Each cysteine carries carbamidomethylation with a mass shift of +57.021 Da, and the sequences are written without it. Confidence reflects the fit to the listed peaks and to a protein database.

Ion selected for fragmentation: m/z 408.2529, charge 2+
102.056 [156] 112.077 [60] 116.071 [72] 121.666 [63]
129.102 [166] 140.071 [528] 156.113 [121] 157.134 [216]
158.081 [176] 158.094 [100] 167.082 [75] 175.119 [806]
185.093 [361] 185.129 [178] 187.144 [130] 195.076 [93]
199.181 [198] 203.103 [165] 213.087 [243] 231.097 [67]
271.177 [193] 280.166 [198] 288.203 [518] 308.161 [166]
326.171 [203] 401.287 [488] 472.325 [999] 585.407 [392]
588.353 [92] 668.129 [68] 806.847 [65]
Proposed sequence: ETLAILR [98%]
Formula: C36H66N10O11
Matched intensity: 64%
Protein: Malic enzyme (NAD-binding) (maeA, Q0K6Z3)
Protein's organism: Cupriavidus necator
Order not shown by the fragments: E1-T2
Ion assignments:
102.056 [156][a1] 112.077 [60][none] 116.071 [72][none] 121.666 [63][none]
129.102 [166][none] 140.071 [528][none] 156.113 [121][none] 157.134 [216][internal-LA-28]
158.081 [176][none] 158.094 [100][y1-17] 167.082 [75][none] 175.119 [806][y1]
185.093 [361][none] 185.129 [178][internal-LA] 187.144 [130][none] 195.076 [93][none]
199.181 [198][none] 203.103 [165][a2] 213.087 [243][b2-18] 231.097 [67][b2]
271.177 [193][y2-17] 280.166 [198][none] 288.203 [518][y2] 308.161 [166][none]
326.171 [203][b3-18] 401.287 [488][y3] 472.325 [999][y4] 585.407 [392][y5]
588.353 [92][none] 668.129 [68][none] 806.847 [65][none]

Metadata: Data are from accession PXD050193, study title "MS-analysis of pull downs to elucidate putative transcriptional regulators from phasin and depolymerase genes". Taxonomy: Cupriavidus necator H16. Protease: trypsin. Spectra were acquired on Q Exactive HF. Charge deconvolution was applied to those fragments whose charge was readable.